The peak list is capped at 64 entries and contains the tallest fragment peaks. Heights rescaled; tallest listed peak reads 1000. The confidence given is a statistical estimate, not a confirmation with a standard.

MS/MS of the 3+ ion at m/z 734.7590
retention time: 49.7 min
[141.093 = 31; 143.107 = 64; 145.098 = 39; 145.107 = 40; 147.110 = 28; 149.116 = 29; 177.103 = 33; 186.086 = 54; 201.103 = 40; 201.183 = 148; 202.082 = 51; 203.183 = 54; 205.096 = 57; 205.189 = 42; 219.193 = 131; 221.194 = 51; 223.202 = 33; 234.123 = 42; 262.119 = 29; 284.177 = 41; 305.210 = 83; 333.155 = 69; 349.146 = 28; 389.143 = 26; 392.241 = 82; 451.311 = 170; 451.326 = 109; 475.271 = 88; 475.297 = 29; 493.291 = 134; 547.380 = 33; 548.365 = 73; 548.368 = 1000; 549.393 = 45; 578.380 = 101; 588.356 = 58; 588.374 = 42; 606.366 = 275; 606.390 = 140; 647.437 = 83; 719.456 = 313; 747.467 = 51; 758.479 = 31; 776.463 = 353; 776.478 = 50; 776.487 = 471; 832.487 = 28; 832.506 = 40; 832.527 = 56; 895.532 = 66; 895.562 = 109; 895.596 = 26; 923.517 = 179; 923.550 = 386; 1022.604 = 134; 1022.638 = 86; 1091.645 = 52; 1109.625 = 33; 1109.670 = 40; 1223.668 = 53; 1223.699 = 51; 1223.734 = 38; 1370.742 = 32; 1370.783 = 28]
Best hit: (+304.21)-STILGFVSNFGQVPK(+304.21), 0.99
PTMs: an iTRAQ 8-plex tag on the N-terminus and an iTRAQ 8-plex tag on K15
Chemical formula: C88[13C]14H164N24[15N]2O27
Precursor mass error: -5.3 ppm
From protein: WDFY family member 4 (WDFY4, A0ABI7WG71)
Protein positions: 2799-2813
Identified fragments: 177.103: int(GF-CO), 186.086: int(GQ), 202.082: int(SN), 205.096: int(GF), 234.123: int(NF-CO), 262.119: int(NF), 305.210: intact tag, 333.155: int(FGQ), 349.146: int(SNF), 392.241: b1, 451.311: y1, 475.271: b2-H2O, 493.291: b2, 548.368: y2, 578.380: a3, 588.374: b3-H2O, 606.366: b3, 647.437: y3, 719.456: b4, 758.479: b5-H2O, 776.478: b5, 832.527: y5, 923.550: b6, 1022.604: b7, 1091.645: b8-H2O, 1109.670: b8, 1223.699: b9, 1370.742: b10

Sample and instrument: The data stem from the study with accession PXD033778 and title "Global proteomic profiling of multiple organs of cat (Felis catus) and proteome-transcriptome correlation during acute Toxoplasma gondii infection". This sample is of Felis catus origin. Digest: trypsin. Spectra from TripleTOF 5600.